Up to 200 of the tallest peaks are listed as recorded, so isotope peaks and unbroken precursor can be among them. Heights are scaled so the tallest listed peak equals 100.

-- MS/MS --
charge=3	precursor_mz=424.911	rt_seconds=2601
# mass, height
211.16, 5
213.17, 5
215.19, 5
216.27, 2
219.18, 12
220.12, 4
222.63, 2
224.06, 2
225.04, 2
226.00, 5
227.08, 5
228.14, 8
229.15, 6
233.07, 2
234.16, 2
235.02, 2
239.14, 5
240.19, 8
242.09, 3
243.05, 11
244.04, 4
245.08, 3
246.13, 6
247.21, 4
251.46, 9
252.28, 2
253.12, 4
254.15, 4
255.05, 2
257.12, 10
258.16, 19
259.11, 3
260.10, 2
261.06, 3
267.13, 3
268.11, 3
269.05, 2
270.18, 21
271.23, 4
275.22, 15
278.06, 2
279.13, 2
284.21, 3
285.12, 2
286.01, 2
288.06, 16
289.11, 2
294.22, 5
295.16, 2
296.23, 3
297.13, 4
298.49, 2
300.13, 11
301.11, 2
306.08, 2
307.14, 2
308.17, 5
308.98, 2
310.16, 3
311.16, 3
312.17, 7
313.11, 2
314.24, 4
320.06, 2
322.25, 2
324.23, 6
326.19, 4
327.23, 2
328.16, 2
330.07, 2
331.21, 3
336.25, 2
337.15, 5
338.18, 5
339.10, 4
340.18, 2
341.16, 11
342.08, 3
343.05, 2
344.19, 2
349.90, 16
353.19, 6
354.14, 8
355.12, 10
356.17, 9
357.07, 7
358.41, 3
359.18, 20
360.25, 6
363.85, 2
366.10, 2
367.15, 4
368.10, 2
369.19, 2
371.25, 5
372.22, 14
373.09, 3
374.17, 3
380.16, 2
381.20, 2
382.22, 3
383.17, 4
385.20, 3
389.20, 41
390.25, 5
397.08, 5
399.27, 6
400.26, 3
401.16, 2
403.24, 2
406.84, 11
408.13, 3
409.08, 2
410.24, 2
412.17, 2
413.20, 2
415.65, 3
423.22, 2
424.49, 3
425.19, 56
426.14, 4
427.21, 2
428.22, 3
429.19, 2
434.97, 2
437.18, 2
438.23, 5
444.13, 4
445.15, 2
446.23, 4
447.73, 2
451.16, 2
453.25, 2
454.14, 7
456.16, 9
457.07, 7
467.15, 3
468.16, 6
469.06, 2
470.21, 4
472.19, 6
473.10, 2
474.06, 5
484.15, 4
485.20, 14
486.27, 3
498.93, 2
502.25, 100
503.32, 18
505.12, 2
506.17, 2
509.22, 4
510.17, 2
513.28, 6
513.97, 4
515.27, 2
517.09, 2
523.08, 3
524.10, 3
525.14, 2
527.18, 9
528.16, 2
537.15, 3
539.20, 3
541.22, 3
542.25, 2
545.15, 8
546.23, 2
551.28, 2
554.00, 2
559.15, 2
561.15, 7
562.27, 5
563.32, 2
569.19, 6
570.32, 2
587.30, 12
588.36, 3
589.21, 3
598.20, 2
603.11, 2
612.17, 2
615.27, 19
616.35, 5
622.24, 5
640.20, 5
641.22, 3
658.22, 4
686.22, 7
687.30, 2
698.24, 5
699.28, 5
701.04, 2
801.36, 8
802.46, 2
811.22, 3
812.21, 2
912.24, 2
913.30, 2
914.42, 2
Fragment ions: 275.22: y(2), 389.20: y(3), 502.25: y(4), 615.27: y(5), 288.06: b(3), 359.18: b(4), 587.30: b(6), 257.12: y(2)-H2O, 258.16: y(2)-NH3, 372.22: y(3)-NH3, 270.18: b(3)-H2O, 341.16: b(4)-H2O, 360.25: b(4) M+1, 373.09: y(3)-NH3 M+1, 390.25: y(3) M+1, 503.32: y(4) M+1, 588.36: b(6) M+1, 616.35: y(5) M+1
Top hit: TSVAIDAILNQK 0.99
Modified residues: none
Calculated monoisotopic mass: 1271.7085 Da
Share of listed intensity explained: 31%
Bonds covered: 7 of 11
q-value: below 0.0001
Protein match: ATP synthase subunit alpha (atpA, P37808)
Organism: Bacillus subtilis

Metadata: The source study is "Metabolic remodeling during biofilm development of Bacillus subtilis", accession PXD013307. Sample source (organism): Bacillus subtilis subsp. subtilis NCIB 3610 = ATCC 6051 = DSM 10. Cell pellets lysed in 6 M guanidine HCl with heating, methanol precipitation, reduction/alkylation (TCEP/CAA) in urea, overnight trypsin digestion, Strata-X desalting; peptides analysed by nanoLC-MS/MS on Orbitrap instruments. Recorded for this sample: strain: NCIB 3610; material: pellicle biofilm cells; time: 32 h. Cleavage enzyme: trypsin. Fragmentation by HCD. MS2 resolution: low (0.5 m/z tolerance).